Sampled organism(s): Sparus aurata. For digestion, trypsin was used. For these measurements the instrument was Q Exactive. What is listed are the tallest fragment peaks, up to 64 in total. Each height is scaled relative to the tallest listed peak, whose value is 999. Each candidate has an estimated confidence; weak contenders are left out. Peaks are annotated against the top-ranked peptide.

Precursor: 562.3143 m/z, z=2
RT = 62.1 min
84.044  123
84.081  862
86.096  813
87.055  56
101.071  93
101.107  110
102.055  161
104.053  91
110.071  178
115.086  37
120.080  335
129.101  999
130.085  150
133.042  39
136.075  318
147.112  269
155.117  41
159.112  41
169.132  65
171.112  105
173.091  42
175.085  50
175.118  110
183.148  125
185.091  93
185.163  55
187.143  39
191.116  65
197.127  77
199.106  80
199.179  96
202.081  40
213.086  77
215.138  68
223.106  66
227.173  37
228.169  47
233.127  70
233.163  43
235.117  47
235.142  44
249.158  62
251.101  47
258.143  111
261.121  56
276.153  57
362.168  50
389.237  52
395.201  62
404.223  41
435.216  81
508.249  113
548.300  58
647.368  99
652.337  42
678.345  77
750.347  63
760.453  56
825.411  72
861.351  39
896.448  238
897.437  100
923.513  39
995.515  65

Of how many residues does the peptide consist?
Length: 10 residues.

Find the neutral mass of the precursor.
1122.614 Da, which is the difference m/z − 1.00728 multiplied by 2.

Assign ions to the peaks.
147.112 → y1+
276.153 → y2+
389.237 → y3+
678.345 → y6+
825.411 → y7+
896.448 → y8+
995.515 → y9+
228.169 → b2+
129.101 → y1-H2O+
130.085 → y1-NH3+
258.143 → y2-H2O+
101.107 → a1+
84.044 → immonium E-H2O
84.081 → immonium K-NH3
86.096 → immonium L/I
102.055 → immonium E
104.053 → immonium M
120.080 → immonium F

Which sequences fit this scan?
KVAFGTMLEK
P(correct): 0.99